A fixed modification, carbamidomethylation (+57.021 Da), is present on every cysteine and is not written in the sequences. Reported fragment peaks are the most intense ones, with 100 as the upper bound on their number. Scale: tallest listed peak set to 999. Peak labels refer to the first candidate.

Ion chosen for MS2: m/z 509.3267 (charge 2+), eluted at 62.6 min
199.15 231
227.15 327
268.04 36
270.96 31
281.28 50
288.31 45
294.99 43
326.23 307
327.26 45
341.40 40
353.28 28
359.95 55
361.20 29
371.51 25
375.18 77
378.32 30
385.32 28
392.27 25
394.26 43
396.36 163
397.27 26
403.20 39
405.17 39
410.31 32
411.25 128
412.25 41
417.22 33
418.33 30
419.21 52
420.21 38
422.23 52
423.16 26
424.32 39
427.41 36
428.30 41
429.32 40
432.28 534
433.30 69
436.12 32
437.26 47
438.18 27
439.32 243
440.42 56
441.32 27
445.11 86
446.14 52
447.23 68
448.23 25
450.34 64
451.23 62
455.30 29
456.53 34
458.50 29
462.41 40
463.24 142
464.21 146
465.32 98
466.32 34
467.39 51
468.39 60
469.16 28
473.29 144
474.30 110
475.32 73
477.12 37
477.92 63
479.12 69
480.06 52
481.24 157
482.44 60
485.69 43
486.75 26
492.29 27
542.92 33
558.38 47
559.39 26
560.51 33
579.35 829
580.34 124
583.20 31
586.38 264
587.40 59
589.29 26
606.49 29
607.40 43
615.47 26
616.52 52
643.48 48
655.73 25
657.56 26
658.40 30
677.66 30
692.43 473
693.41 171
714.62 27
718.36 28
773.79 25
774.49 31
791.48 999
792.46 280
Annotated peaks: 791.48 is y7; 579.35 is y5; 432.28 is y4; 692.43 is y6; 227.15 is b2; 326.23 is b3; 792.46 is y7 iso1; 586.38 is b5; 439.32 is b4; 199.15 is a2; 693.41 is y6 iso1; 396.36 is y7^2; 580.34 is y5 iso1; 375.18 is y3; 433.30 is y4 iso1; 587.40 is b5 iso1; 440.42 is b4 iso1; 643.48 is b6; 774.49 is y7-NH3
Peptide call: LIVLFGSLR
P(correct): 99%
Lower-ranked matches: -
Chemical formula: C49H84N12O11
Precursor mass error: +0.6 ppm
Cleavages seen: 5 of 8
Source protein: very-long-chain (3R)-3-hydroxyacyl-CoA dehydratase (TCDM_06812, V5DC06)
Measured neutral mass: 1016.639 Da
Order not fixed by the main ion series: S7-R9

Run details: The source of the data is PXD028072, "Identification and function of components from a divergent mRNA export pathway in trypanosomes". Sample source (organism): Trypanosoma cruzi Dm28c. Conditions of this sample: strain: Dm28c; treatment: pull-down bait TcSub2. The peptides come from proteins digested with trypsin. The instrument used was LTQ Orbitrap XL ETD. Fragment m/z values are accurate only to about 0.5.